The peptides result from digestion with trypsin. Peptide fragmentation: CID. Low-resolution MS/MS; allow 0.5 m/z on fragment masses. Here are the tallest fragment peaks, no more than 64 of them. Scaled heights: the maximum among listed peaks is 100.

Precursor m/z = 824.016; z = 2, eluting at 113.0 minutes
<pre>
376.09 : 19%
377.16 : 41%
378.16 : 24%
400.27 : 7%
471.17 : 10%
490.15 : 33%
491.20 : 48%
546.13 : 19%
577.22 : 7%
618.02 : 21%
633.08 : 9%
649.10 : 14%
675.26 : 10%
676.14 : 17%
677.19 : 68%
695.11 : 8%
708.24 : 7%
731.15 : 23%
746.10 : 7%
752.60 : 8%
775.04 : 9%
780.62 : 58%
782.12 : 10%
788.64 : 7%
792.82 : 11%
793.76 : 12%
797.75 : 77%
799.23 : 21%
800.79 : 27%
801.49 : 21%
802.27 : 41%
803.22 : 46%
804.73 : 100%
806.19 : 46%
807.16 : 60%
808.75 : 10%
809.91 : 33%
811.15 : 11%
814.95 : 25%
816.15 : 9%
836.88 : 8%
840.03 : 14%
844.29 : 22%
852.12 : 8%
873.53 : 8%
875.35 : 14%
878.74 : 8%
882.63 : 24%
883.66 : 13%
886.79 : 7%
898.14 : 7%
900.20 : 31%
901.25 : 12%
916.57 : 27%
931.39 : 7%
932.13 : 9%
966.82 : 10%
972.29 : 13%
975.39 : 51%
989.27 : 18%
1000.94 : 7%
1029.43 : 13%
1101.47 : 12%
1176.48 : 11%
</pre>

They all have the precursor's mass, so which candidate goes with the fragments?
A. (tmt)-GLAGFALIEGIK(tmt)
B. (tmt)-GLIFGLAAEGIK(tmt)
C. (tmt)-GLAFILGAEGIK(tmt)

The answer is C. The b and y ion matches total 11 for A, 8 for B and 16 for C.

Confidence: very high, 99%
Marked peaks: y1 (376.09) | y3 (546.13) | y4 (675.26) | y5 (746.10) | y6 (803.22) | y7 (916.57) | y8 (1029.43) | y9 (1176.48) | b2 (400.27) | b4 (618.02) | b5 (731.15) | b6 (844.29) | b8 (972.29) | b9 (1101.47) | y7-H2O (898.14) | b3 or y2-H2O (471.17) | parent-H2O++ (814.95)